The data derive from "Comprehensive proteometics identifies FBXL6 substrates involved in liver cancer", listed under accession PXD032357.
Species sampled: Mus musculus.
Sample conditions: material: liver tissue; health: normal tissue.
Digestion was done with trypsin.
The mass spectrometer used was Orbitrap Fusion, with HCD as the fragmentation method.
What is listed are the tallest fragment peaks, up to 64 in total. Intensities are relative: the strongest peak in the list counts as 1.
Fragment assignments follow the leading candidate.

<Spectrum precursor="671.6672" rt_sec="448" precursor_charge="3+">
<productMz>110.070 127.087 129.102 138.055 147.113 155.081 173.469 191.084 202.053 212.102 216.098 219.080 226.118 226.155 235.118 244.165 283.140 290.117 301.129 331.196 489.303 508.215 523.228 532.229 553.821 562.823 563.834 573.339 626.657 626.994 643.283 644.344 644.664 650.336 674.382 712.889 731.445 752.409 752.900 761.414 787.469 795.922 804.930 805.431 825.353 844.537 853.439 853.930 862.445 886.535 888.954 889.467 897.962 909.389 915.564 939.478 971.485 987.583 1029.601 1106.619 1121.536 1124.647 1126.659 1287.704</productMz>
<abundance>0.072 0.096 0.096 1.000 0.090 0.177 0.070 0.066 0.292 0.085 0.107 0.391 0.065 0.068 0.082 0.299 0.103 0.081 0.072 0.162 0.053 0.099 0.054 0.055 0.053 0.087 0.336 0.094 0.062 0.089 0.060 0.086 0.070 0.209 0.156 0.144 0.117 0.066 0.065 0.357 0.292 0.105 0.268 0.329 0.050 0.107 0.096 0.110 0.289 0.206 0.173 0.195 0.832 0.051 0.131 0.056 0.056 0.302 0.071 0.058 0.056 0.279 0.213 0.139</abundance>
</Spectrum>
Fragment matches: 147.113 is y1 +K, 244.165 is y2 +P, 331.196 is y3 +S, 573.339 is y4 +K[+114.0429], 674.382 is y5 +T, 787.469 is y6 +L, 886.535 is y7 +V, 987.583 is y8 +T, 1124.647 is y9 +H, 562.823 is y9^2, 1287.704 is y10 +Y, 712.889 is y11^2 +H, 761.414 is y12^2 +P, 804.930 is y13^2 +S, 862.445 is y14^2 +D, 897.962 is y15^2 +A, 971.485 is y16^2 +M[+15.9949], 219.080 is b2 +AM[+15.9949], 290.117 is b3 +A, 129.102 is y1-H2O, 226.155 is y2-H2O, 1106.619 is y9-H2O, 553.821 is y9-H2O^2, 752.409 is y12-H2O^2, 752.900 is y12-NH3^2, 795.922 is y13-H2O^2, 853.439 is y14-H2O^2, 853.930 is y14-NH3^2, 888.954 is y15-H2O^2, 939.478 is y16-CH4SO^2, 155.081 is b2-CH4SO, 226.118 is b3-CH4SO, 825.353 is b8-CH4SO, 191.084 is a2, 650.336 is precursor-CH4SO^3, 235.118 is int. PH, 301.129 is int. HY, 110.070 is imm(H), 805.431 is y13^2 isotope
Hits:
- AM[+15.9949]ADSPHYHTVLTK[+114.0429]SPK | 99%
Molecular formula: C87H137N25O28S | Error: +0.6 ppm | Source protein: Cystathionine beta-synthase (Cbs, Q91WT9) | Organism: Mus musculus | Observed mass: 2011.980 Da | Order taken from the database: none